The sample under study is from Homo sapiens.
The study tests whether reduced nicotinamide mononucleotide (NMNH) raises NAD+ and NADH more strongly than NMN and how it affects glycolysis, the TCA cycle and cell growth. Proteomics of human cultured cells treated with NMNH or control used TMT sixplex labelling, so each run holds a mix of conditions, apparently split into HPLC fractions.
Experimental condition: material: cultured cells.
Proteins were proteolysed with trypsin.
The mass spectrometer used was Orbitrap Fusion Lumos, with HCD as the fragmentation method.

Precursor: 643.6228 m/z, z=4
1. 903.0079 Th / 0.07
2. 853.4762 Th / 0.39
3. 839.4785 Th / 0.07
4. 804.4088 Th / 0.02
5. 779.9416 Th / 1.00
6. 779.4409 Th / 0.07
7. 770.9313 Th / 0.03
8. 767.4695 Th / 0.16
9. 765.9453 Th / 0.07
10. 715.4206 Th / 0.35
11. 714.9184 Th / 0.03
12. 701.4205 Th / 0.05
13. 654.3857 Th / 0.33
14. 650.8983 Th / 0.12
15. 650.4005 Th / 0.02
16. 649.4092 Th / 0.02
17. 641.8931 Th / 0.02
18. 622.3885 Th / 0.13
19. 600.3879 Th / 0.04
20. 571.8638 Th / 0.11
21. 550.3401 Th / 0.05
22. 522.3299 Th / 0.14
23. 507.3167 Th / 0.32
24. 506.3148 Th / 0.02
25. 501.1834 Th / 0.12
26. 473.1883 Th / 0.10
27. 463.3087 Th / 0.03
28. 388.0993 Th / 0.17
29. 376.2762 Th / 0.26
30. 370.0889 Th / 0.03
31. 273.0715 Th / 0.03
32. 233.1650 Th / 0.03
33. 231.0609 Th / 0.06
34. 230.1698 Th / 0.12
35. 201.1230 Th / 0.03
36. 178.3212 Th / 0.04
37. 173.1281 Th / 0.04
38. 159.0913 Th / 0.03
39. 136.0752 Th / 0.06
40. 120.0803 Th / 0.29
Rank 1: (tmt)-K(tmt)VLEDVTGEEFVLFMK(tmt)
Probability: 99%
Lower-ranked matches: none close
Modifications: a TMT 6/10/11-plex tag on the N-terminus, a TMT 6/10/11-plex tag on K1 and a TMT 6/10/11-plex tag on K16
Monoisotopic mass: 2570.4638 Da
Precursor mass error: -0.7 ppm
Bond coverage: 11 of 15
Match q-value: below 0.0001
Protein match: Apoptosis inhibitor 5 (API5, Q9BZZ5)
Organism: Homo sapiens
Precursor neutral mass: 2570.462 Da
Interpreted peaks: 120.08 imm(F), 173.13 internal VT-CO, 201.12 internal VT, 230.17 intact tag, 376.28 y1, 507.32 y2, 522.33 b5^2, 571.86 b6^2, 622.39 b7^2, 641.89 b8-H2O^2, 650.90 b8^2, 654.39 y3, 715.42 b9^2, 767.47 y4, 770.93 b10-H2O^2, 779.94 b10^2, 853.48 b11^2, 903.01 b12^2